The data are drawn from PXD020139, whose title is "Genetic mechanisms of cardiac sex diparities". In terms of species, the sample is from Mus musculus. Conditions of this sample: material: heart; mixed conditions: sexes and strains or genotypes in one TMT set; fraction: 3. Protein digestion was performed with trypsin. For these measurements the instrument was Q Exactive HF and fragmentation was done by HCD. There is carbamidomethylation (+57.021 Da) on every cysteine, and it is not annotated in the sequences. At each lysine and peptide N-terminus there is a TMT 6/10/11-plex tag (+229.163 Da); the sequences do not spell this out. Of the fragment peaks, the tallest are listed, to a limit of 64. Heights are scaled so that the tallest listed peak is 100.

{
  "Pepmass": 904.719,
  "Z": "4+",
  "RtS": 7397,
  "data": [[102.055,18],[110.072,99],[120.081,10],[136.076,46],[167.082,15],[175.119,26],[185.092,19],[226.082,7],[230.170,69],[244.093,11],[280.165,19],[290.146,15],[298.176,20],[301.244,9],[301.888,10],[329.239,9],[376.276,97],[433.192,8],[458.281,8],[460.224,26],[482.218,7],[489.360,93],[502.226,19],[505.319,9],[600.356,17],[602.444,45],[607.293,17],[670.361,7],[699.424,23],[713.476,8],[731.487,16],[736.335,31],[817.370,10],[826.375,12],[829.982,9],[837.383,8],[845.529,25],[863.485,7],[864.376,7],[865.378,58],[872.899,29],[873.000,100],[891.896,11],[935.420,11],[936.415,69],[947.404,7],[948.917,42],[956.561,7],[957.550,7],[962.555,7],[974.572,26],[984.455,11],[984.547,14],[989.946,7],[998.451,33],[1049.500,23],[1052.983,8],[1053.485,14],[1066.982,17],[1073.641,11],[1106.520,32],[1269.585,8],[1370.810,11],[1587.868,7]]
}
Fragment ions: 376.276 [y1], 489.360 [y2], 602.444 [y3], 731.487 [y4], 845.529 [y5], 974.572 [y6], 1073.641 [y7], 1370.810 [y10], 460.224 [b2], 607.293 [b3], 736.335 [b4], 865.378 [b5], 936.415 [b6], 1049.500 [b7], 1106.520 [b8], 1269.585 [b9], 826.375 [b13 2+], 891.896 [b14 2+], 948.917 [b15 2+], 998.451 [b16 2+], 1066.982 [b17 2+], 713.476 [y4-H2O], 956.561 [y6-H2O], 957.550 [y6-NH3], 817.370 [b13-H2O 2+], 989.946 [b16-NH3 2+], 837.383 [a5], 167.082 [internal PS-H2O], 185.092 [internal PS], 226.082 [internal EN-H2O], 244.093 [internal EN], 280.165 [internal LPS-H2O], 298.176 [internal LPS], 482.218 [internal HMNV], 102.055 [Imm-E], 110.072 [Imm-H], 120.081 [Imm-F], 136.076 [Imm-Y], 230.170 [tag ion]
Top candidate: DDFEEALGYTGSHMNVHLPSLVENEILK
Confidence in the match: 99%
Close rivals: none in contention
Explained intensity: 74%
Backbone bonds with an ion: 21 of 27
Protein's organism: Mus musculus